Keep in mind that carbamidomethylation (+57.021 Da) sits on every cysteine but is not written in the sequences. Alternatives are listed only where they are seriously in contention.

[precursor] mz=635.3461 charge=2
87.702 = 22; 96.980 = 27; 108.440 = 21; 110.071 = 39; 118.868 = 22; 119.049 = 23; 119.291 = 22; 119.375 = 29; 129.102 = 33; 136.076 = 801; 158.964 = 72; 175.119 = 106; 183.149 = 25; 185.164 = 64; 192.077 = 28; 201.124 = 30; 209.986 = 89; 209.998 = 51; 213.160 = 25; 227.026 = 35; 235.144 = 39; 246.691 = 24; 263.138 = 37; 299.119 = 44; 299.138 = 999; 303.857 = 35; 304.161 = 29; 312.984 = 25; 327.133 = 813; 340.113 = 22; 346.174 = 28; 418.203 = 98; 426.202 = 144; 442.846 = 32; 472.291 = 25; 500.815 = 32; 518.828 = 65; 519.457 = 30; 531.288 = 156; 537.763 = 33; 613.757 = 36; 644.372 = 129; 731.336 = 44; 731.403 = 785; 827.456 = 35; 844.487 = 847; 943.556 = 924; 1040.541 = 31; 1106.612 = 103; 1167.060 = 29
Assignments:
y1 175.119
y2 304.161
y3 418.203
y4 531.288
y5 644.372
y6 731.403
y7 844.487
y8 943.556
y9 1106.612
b2 327.133
b3 426.202
y7-NH3 827.456
a2 299.138
VL-CO internal 185.164
LS internal 201.124
VL internal 213.160
YV-CO internal 235.144
YV internal 263.138
imm. Y 136.076
Ranking:
1. YYVLSLLNER	0.99
Formula: C59H92N14O17
Calculated monoisotopic mass: 1268.6765 Da
Error: +0.9 ppm
Intensity explained: 85%
Bonds covered: 9 of 9
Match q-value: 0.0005
Protein match: Putative transcriptional regulator PadR-like family protein (NCAV_1504, A0A2K5ASP8)
Protein's organism: Candidatus Nitrosocaldus
Precursor neutral mass: 1268.678 Da
Order not fixed by the main ion series: none

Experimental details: Taxonomy: Candidatus Nitrosocaldus cavascurensis. Sample details: material: cell membrane fraction; medium: freshwater medium with 1 mM ammonium chloride and 1 mM pyruvate; setting: bioreactor batch culture at 68 °C, pH 7.0; extract: n-dodecyl-beta-D-maltoside solubilized membrane proteins, blue-native PAGE gel bands. Protease: trypsin. The data come from Q Exactive HF. Processing: isotope clusters collapsed and converted to charge 1; other peaks left as measured.